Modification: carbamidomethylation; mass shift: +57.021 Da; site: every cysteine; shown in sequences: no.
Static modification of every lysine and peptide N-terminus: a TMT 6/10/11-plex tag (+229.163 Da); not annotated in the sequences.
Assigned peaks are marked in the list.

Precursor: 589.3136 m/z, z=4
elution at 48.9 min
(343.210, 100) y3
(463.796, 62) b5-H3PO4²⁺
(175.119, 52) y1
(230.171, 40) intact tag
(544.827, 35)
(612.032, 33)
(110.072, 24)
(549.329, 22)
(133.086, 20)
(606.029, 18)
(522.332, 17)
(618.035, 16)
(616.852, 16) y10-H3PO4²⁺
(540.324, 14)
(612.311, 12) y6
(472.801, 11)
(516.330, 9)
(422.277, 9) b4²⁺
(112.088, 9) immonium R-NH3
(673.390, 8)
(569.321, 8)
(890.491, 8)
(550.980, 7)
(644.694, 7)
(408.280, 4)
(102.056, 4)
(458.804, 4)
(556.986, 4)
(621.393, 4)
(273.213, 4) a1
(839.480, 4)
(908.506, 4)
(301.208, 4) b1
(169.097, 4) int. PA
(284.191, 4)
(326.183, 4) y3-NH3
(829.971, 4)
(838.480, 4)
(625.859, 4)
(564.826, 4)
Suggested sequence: AANKT[+79.9663]PPKS[+79.9663]PGDPAR (90%)
PTMs: phosphorylation on T5 and phosphorylation on S9 | Formula: C88[13C]12H169N24[15N]3O33P2 | Cleavages seen: 5 of 14 | Protein's organism: Mus musculus | Order not shown by the fragments: A2-K4, T5-S9, P10-D12, P13-A14

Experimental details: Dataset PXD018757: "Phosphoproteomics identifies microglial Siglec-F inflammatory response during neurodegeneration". Species of origin: Mus musculus. Experimental condition: method: TMT labelled, phosphopeptide enrichment, LC-MS/MS. The protein sample was treated with trypsin for digestion. The experiment used HCD for fragmentation.